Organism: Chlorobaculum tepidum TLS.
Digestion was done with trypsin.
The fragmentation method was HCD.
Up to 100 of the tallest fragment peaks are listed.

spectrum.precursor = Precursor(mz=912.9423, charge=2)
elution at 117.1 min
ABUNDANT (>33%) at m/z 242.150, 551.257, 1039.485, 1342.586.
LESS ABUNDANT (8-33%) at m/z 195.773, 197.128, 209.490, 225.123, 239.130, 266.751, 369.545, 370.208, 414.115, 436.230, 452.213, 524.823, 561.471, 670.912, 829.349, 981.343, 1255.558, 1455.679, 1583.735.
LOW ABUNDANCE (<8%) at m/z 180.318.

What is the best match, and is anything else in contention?
LQQLSSEPLYDDFNR, probability 99%

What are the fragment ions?
225.123 b2-NH3, 242.150 b2, 370.208 b3, 436.230 y3, 551.257 y4, 829.349 y6, 1039.485 y8, 1255.558 y10, 1342.586 y11, 1455.679 y12, 1583.735 y13

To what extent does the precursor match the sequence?
The error is +0.6 ppm relative to the theoretical m/z of 912.9418.